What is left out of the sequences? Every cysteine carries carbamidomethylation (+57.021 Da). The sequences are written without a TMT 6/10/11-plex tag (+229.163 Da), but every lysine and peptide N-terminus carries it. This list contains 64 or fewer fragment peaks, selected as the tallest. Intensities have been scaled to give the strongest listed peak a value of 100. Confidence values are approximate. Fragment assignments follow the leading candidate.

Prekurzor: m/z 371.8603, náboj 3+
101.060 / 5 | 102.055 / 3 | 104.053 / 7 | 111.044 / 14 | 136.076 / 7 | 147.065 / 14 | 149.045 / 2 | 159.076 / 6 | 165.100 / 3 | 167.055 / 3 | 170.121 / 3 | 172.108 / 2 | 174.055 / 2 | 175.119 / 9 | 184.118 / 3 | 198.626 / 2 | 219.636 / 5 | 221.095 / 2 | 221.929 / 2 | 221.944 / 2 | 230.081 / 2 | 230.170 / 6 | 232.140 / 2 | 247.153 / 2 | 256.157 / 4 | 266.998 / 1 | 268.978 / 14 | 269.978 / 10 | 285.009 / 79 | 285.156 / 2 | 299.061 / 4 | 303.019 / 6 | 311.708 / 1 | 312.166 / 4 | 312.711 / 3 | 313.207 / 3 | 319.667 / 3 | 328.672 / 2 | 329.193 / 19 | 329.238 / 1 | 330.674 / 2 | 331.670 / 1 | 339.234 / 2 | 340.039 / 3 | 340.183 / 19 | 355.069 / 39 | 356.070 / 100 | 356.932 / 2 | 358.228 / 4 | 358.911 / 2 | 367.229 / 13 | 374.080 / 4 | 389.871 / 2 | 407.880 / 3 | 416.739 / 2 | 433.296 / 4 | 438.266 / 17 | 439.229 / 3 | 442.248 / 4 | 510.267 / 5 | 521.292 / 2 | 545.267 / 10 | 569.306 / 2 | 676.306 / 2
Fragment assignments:
102.055: imm. E
104.053: imm. M
165.100: y_3 2+
175.119: y_1
184.118: b_1 2+
219.636: b_2 2+
230.170: cleaved tag
232.140: y_2
285.156: b_3 2+
312.166: y_3-NH3
319.667: b_4-H2O 2+
328.672: b_4 2+
329.193: y_3
339.234: a_1
367.229: b_1
438.266: b_2
545.267: y_5
569.306: b_3
676.306: y_6
ID: HAMSEPGR
Confidence: 99%
Modified residues: only the fixed ones
Formula: C43[13C]4H77N14[15N]O14S
Intensity explained: 22%
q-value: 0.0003
Source protein: Endonuclease MutS2 (mutS2, A0A6P1ZJC9)
Precursor neutral mass: 1112.559 Da

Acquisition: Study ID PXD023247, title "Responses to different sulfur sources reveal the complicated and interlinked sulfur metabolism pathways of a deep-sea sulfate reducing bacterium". Species sampled: Oceanidesulfovibrio marinus. Experimental condition: run type: fraction series; strain: CS1; material: cells. The protein sample was treated with trypsin for digestion. Run on Q Exactive Plus, fragmented with HCD.